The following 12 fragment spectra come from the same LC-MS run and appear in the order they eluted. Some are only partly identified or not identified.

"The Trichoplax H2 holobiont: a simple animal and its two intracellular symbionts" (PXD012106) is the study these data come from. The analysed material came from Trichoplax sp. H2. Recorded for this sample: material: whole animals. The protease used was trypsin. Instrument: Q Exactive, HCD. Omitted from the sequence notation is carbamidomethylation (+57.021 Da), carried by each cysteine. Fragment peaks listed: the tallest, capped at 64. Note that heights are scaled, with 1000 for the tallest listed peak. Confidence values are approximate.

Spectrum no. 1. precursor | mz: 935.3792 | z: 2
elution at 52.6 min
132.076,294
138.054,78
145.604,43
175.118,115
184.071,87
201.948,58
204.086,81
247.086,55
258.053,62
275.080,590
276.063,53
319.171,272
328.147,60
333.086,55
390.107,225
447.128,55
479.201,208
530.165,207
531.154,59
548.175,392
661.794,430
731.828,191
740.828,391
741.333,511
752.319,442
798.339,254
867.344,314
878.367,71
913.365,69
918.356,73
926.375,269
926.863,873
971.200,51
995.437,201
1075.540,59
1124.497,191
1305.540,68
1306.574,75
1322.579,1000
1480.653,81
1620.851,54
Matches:
#1 NCDGTPTEKDCLCSGR (prob. 0.99)
Annotated peaks:
| m/z | ion |
|---|---|
| 175.118 | y1 |
| 247.086 | a2 |
| 258.053 | b2-NH3 |
| 275.080 | b2 |
| 276.063 | internal CD |
| 319.171 | y3 |
| 328.147 | internal PTE |
| 333.086 | internal CDG |
| 390.107 | b3 |
| 447.128 | b4 |
| 479.201 | y4 |
| 530.165 | b5-H2O |
| 531.154 | b5-NH3 |
| 548.175 | b5 |
| 661.794 | y11 2+ |
| 731.828 | y13-H2O 2+ |
| 740.828 | y13 2+ |
| 741.333 | y13 2+ isotope |
| 752.319 | y6 |
| 798.339 | y14 2+ |
| 867.344 | y7 |
| 926.375 | precursor-H2O 2+ |
| 926.863 | precursor-NH3 2+ |
| 995.437 | y8 |
| 1322.579 | y11 |
| 1480.653 | y13 |

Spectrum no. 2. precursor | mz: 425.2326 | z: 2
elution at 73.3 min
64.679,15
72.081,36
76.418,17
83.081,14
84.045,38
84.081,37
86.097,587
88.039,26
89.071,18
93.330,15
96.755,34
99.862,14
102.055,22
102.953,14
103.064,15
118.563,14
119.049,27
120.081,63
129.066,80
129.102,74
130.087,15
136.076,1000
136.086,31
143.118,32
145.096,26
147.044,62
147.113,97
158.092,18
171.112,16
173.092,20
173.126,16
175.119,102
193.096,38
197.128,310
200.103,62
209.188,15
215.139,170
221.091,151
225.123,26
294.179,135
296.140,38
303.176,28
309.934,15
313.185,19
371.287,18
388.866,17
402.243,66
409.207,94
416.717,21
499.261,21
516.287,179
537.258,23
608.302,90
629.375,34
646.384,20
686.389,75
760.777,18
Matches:
#1 YGLNVQR (prob. 0.99)
Annotated peaks:
| m/z | ion |
|---|---|
| 72.081 | imm(V) |
| 84.045 | imm(Q-NH3) |
| 86.097 | imm(L/I) |
| 136.076 | imm(Y) |
| 143.118 | internal GL-CO |
| 158.092 | y1-NH3 |
| 171.112 | internal GL |
| 175.119 | y1 |
| 193.096 | a2 |
| 221.091 | b2 |
| 303.176 | y2 |
| 402.243 | y3 |
| 416.717 | precursor-NH3 2+ |
| 499.261 | y4-NH3 |
| 516.287 | y4 |
| 629.375 | y5 |
| 686.389 | y6 |

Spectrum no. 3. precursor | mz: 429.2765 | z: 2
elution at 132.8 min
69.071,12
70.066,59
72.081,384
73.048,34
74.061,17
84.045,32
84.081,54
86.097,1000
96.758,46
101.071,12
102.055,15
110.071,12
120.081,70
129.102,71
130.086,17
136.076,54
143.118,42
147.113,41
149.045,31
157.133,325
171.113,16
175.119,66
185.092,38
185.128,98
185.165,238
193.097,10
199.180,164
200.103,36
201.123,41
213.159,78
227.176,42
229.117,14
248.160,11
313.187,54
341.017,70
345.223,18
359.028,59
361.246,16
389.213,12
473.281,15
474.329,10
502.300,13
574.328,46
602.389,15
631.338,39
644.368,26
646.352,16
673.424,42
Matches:
#1 ALAQLLTK (prob. 0.99)
Annotated peaks:
| m/z | ion |
|---|---|
| 74.061 | imm(T) |
| 84.045 | imm(Q-NH3) |
| 84.081 | imm(K-NH3) |
| 86.097 | imm(L/I) |
| 101.071 | imm(Q) |
| 129.102 | y1-H2O |
| 130.086 | y1-NH3 |
| 147.113 | y1 |
| 157.133 | a2 |
| 185.128 | b2 |
| 199.180 | internal LL-CO |
| 200.103 | internal AQ |
| 227.176 | internal LL |
| 248.160 | y2 |
| 313.187 | internal LAQ |
| 361.246 | y3 |
| 474.329 | y4 |
| 602.389 | y5 |
| 673.424 | y6 |

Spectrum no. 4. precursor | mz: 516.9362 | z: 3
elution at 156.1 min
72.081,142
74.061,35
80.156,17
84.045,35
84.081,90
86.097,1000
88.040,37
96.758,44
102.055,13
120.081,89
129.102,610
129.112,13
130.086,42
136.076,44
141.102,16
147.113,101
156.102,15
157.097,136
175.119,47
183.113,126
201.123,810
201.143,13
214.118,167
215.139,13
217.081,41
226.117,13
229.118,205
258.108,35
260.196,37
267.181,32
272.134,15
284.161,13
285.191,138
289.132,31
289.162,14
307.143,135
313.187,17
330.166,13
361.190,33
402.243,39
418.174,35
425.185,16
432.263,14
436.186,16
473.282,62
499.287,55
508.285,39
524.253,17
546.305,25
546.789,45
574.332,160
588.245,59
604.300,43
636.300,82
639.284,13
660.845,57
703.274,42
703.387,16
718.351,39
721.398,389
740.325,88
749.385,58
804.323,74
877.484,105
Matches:
#1 IDLDTNKLSIECK (prob. 0.99)
Annotated peaks:
| m/z | ion |
|---|---|
| 74.061 | y1 2+ |
| 84.045 | imm(E-H2O) |
| 84.081 | imm(K-NH3) |
| 86.097 | imm(L/I) |
| 88.040 | imm(D) |
| 102.055 | imm(E) |
| 129.102 | y1-H2O |
| 130.086 | y1-NH3 |
| 147.113 | y1 |
| 201.123 | a2 |
| 217.081 | internal DT |
| 229.118 | b2 |
| 289.132 | y2-H2O |
| 307.143 | y2 |
| 330.166 | internal LDT |
| 418.174 | y3-H2O |
| 436.186 | y3 |
| 546.789 | y9 2+ |
| 604.300 | y10 2+ |
| 636.300 | y5 |
| 660.845 | y11 2+ |
| 718.351 | y12 2+ |
| 749.385 | y6 |
| 877.484 | y7 |
Probably mixed in: GVGVFTAINR (2+), giving b2 157.097, y1 175.119, b3 214.118, y2 289.162, b4 313.187, y3 402.243, y4 473.282, y5 574.332, y6 721.398

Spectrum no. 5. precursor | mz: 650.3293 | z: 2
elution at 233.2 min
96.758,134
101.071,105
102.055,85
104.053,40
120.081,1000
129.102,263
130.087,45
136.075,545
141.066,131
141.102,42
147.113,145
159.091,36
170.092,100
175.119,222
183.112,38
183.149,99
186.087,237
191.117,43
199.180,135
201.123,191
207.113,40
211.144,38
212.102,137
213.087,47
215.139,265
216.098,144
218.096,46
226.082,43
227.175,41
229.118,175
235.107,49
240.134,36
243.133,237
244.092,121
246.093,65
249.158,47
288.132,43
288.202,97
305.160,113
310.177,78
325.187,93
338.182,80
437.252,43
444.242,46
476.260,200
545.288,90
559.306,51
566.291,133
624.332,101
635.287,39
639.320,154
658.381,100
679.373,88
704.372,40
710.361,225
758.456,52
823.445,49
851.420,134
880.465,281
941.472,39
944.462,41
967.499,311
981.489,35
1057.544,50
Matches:
#1 GGAFSGLAYGPFR (prob. 0.99)
Annotated peaks:
| m/z | ion |
|---|---|
| 120.081 | imm(F) |
| 136.075 | imm(Y) |
| 175.119 | y1 |
| 186.087 | b3 |
| 207.113 | internal FS-CO |
| 235.107 | internal FS |
| 305.160 | y2-NH3 |
| 476.260 | y4 |
| 639.320 | y5 |
| 710.361 | y6 |
| 823.445 | y7 |
| 880.465 | y8 |
| 967.499 | y9 |

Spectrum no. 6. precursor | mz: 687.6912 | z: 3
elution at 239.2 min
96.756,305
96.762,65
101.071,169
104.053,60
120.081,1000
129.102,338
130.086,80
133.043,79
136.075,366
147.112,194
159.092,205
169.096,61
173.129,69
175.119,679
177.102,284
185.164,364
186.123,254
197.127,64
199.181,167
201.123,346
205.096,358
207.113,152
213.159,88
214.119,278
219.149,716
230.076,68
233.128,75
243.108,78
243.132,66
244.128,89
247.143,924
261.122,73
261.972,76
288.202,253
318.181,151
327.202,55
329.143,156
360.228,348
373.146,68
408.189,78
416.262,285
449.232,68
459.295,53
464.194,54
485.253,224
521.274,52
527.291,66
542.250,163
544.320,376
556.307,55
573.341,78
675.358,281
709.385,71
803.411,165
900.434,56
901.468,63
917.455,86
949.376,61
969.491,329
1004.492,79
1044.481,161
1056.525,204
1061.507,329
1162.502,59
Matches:
#1 VFIVNVDNVGSNQMQQIR (prob. 0.99)
Annotated peaks:
| m/z | ion |
|---|---|
| 101.071 | imm(Q) |
| 104.053 | imm(M) |
| 120.081 | imm(F) |
| 175.119 | y1 |
| 185.164 | internal IV-CO |
| 186.123 | internal VN-CO |
| 213.159 | internal IV |
| 214.119 | internal VN |
| 219.149 | a2 |
| 230.076 | internal DN |
| 243.108 | internal NQ |
| 244.128 | internal VGS |
| 247.143 | b2 |
| 288.202 | y2 |
| 327.202 | internal IVN |
| 329.143 | internal NVD |
| 360.228 | b3 |
| 416.262 | y3 |
| 459.295 | b4 |
| 527.291 | y4-NH3 |
| 544.320 | y4 |
| 556.307 | b5-NH3 |
| 573.341 | b5 |
| 675.358 | y5 |
| 803.411 | y6 |
| 900.434 | y7-NH3 |
| 901.468 | b8 |
| 917.455 | y7 |
| 1004.492 | y8 |
| 1044.481 | y9-NH3 |
| 1061.507 | y9 |

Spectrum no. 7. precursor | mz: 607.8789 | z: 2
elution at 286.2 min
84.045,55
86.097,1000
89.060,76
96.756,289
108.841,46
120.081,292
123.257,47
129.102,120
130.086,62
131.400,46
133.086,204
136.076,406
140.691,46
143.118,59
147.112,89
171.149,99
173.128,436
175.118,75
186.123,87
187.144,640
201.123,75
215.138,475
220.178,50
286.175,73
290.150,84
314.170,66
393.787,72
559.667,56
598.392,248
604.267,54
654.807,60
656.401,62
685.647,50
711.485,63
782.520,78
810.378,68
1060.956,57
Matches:
#1 TLAFALPIIQK (prob. 0.99)
Annotated peaks:
| m/z | ion |
|---|---|
| 84.045 | imm(Q-NH3) |
| 86.097 | imm(L/I) |
| 120.081 | imm(F) |
| 129.102 | y1-H2O |
| 130.086 | y1-NH3 |
| 147.112 | y1 |
| 187.144 | a2 |
| 215.138 | b2 |
| 286.175 | b3 |
| 290.150 | internal AFA |
| 598.392 | y5 |
| 782.520 | y7 |

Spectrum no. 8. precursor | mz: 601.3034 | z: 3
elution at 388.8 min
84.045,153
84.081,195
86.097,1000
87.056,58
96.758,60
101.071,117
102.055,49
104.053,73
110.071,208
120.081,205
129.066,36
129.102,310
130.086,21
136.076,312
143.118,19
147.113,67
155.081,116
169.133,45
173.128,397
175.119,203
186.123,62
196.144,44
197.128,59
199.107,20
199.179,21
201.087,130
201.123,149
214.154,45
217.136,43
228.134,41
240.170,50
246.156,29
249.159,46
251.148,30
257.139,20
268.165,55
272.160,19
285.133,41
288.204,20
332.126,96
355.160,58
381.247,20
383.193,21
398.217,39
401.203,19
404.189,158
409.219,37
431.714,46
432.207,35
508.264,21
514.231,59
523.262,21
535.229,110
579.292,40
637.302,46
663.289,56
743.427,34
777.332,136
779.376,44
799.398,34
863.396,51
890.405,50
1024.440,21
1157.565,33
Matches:
#1 TVAEMIPGILNQMGGDR (prob. 0.99)
Annotated peaks:
| m/z | ion |
|---|---|
| 84.045 | imm(E-H2O) |
| 86.097 | imm(L/I) |
| 87.056 | imm(N) |
| 101.071 | imm(Q) |
| 102.055 | imm(E) |
| 104.053 | imm(M) |
| 155.081 | internal PG |
| 173.128 | a2 |
| 175.119 | y1 |
| 201.087 | internal AE |
| 201.123 | b2 |
| 228.134 | internal LN |
| 268.165 | internal IPG |
| 272.160 | b3 |
| 332.126 | internal AEM |
| 381.247 | internal IPGI |
| 383.193 | b4-H2O |
| 401.203 | b4 |
| 404.189 | y4 |
| 514.231 | b5-H2O |
| 535.229 | y5 |
| 579.292 | y11 2+ |
| 663.289 | y6 |
| 777.332 | y7 |
| 799.398 | b8 |
| 890.405 | y8 |
| 1157.565 | y11 |

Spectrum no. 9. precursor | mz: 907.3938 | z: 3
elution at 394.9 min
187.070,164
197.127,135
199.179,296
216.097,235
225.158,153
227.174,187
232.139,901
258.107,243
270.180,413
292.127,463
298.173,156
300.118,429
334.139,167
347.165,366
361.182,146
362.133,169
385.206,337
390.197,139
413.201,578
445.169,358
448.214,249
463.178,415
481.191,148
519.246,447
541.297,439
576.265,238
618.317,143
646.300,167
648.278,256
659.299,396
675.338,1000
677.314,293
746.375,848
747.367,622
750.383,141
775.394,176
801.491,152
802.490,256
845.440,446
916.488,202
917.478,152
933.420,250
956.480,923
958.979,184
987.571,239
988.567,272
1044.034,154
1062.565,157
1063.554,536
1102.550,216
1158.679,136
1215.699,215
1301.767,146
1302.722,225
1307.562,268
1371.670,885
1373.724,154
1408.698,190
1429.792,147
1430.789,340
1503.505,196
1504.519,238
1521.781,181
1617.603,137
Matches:
#1 FCSWGAEEYGLIGSTEWVEENEK (prob. 0.60)
Annotated peaks:
| m/z | ion |
|---|---|
| 390.197 | y3 |
| 519.246 | y4 |
| 648.278 | y5 |
| 933.420 | y7 |
| 1307.562 | y11 |

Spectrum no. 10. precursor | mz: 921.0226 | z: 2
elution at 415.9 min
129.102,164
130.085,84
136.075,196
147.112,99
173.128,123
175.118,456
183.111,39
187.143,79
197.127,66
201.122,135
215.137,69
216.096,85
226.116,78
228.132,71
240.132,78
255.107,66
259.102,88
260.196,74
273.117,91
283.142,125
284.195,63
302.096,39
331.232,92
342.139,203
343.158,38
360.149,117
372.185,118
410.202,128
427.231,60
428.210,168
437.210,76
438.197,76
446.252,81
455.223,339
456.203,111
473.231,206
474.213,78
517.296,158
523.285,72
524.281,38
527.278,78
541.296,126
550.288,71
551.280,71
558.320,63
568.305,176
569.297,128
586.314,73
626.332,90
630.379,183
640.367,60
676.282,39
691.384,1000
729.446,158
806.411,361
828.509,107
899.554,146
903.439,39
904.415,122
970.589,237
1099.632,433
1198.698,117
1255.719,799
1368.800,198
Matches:
#1 LSGNTIGVEAAVVIADALK (prob. 0.99)
Annotated peaks:
| m/z | ion |
|---|---|
| 129.102 | y1-H2O |
| 130.085 | y1-NH3 |
| 147.112 | y1 |
| 173.128 | a2 |
| 183.111 | b2-H2O |
| 187.143 | internal TI-CO |
| 197.127 | internal TI-H2O |
| 201.122 | b2 |
| 215.137 | internal TI |
| 216.096 | internal NT |
| 240.132 | b3-H2O |
| 255.107 | internal GNT-H2O |
| 259.102 | internal SGN |
| 260.196 | y2 |
| 273.117 | internal GNT |
| 284.195 | internal VIA |
| 331.232 | y3 |
| 360.149 | internal SGNT |
| 372.185 | b4 |
| 455.223 | b5-H2O |
| 456.203 | b5-NH3 |
| 473.231 | b5 |
| 517.296 | y5 |
| 558.320 | a6 |
| 568.305 | b6-H2O |
| 586.314 | b6 |
| 630.379 | y6 |
| 729.446 | y7 |
| 828.509 | y8 |
| 899.554 | y9 |
| 970.589 | y10 |
| 1099.632 | y11 |
| 1198.698 | y12 |
| 1255.719 | y13 |
| 1368.800 | y14 |

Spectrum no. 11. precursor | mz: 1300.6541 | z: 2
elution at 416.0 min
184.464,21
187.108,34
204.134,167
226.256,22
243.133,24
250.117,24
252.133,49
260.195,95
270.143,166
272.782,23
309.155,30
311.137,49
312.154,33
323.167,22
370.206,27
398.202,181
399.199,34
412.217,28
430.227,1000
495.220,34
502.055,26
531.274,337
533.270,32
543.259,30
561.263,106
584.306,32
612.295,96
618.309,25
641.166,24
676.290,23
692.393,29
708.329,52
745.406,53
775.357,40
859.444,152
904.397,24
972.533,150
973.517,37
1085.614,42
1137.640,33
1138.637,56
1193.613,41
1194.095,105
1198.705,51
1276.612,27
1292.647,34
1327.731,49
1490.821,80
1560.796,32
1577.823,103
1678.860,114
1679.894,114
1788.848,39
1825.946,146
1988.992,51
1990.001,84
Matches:
#1 DVPATGAYFTSYELLLNTLTPEGK (prob. 0.99)
Annotated peaks:
| m/z | ion |
|---|---|
| 187.108 | a2 |
| 204.134 | y2 |
| 243.133 | internal EL |
| 252.133 | internal PAT-H2O |
| 270.143 | internal PAT |
| 311.137 | internal YF |
| 312.154 | b3 |
| 398.202 | internal PATGA |
| 412.217 | y4-H2O |
| 430.227 | y4 |
| 531.274 | y5 |
| 561.263 | internal PATGAY |
| 612.295 | b7 |
| 745.406 | y7 |
| 775.357 | b8 |
| 859.444 | y8 |
| 972.533 | y9 |
| 1085.614 | y10 |
| 1193.613 | y22 2+ |
| 1198.705 | y11 |
| 1327.731 | y12 |
| 1490.821 | y13 |
| 1560.796 | y14-NH3 |
| 1577.823 | y14 |
| 1678.860 | y15 |
| 1825.946 | y16 |
| 1988.992 | y17 |
| 1990.001 | y17 isotope |

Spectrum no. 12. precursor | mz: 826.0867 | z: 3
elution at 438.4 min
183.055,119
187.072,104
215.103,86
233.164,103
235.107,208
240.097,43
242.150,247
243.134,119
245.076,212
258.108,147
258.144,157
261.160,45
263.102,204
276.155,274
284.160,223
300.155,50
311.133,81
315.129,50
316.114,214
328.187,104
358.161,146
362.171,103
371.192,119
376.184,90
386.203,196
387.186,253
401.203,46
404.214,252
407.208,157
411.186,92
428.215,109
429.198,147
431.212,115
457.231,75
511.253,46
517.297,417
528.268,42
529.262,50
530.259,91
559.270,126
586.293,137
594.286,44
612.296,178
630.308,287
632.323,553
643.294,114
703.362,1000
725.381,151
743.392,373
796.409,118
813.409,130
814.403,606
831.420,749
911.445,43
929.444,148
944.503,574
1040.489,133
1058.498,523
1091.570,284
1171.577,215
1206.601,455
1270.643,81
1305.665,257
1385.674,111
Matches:
#1 TSLEQALADEIVDFLQADLQEK (prob. 0.99)
Annotated peaks:
| m/z | ion |
|---|---|
| 187.072 | internal AD |
| 215.103 | internal VD |
| 233.164 | internal FL-CO |
| 235.107 | internal DF-CO |
| 240.097 | internal EQ-H2O |
| 242.150 | internal LQ |
| 243.134 | internal LE |
| 245.076 | internal DE |
| 258.108 | internal EQ |
| 258.144 | y2-H2O |
| 261.160 | internal FL |
| 263.102 | internal DF |
| 276.155 | y2 |
| 284.160 | b3-H2O |
| 300.155 | internal LAD |
| 315.129 | internal QAD |
| 316.114 | internal ADE |
| 328.187 | internal IVD |
| 358.161 | internal DEI |
| 362.171 | internal VDF |
| 371.192 | internal LEQ |
| 376.184 | internal DFL |
| 386.203 | y3-H2O |
| 387.186 | y3-NH3 |
| 404.214 | y3 |
| 407.208 | y7-H2O 2+ |
| 428.215 | internal LQAD |
| 429.198 | internal LADE |
| 431.212 | b4 |
| 457.231 | internal DEIV |
| 517.297 | y4 |
| 559.270 | b5 |
| 612.296 | b6-H2O |
| 630.308 | b6 |
| 632.323 | y5 |
| 703.362 | y6 |
| 725.381 | b7-H2O |
| 743.392 | b7 |
| 813.409 | y7-H2O |
| 831.420 | y7 |
| 911.445 | b9-H2O |
| 944.503 | y8 |
| 1040.489 | b10-H2O |
| 1058.498 | b10 |
| 1091.570 | y9 |
| 1171.577 | b11 |
| 1206.601 | y10 |
| 1270.643 | b12 |
| 1305.665 | y11 |
| 1385.674 | b13 |